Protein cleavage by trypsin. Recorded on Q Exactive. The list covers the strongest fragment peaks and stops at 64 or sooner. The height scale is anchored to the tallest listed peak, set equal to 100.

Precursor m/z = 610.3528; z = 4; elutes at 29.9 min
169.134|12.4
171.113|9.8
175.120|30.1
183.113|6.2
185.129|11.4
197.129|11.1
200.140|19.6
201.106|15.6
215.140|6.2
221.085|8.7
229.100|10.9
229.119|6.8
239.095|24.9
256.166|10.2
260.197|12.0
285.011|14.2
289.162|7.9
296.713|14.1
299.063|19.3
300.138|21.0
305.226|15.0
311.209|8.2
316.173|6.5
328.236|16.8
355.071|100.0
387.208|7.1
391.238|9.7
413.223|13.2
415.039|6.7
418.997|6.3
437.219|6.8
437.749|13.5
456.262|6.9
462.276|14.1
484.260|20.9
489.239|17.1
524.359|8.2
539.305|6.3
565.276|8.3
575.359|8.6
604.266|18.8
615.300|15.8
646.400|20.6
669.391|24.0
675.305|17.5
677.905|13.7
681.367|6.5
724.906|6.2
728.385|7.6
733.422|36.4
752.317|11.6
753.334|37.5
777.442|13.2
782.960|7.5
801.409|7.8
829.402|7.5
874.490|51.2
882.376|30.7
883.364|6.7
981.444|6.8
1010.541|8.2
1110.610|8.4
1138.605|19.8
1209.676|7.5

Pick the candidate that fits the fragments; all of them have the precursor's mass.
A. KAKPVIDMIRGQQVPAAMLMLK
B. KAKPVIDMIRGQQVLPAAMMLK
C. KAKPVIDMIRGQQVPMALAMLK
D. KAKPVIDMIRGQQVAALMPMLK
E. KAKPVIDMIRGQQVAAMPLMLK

Candidate C.

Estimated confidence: high
Fragment ions: 183.113 = b2-NH3, 200.140 = b2, 256.166 = internal ALA, 260.197 = y2, 300.138 = internal PMA, 311.209 = b3-NH3, 328.236 = b3, 387.208 = internal MALA, 391.238 = y3, 413.223 = internal PMAL, 437.749 = y8^2, 462.276 = y4, 484.260 = internal PMALA, 524.359 = b5, 575.359 = y5, 615.300 = internal PMALAM, 646.400 = y6, 669.391 = b12^2, 724.906 = b13-NH3^2, 733.422 = b13^2, 777.442 = y7, 782.960 = b14^2, 874.490 = y8
Probable co-eluting peptide: SM(+15.99)TTSLDVVEGMQFDR (3+), giving 175.120 = y1, 437.219 = y3, 565.276 = y4, 752.317 = b7, 753.334 = y6, 882.376 = y7, 981.444 = y8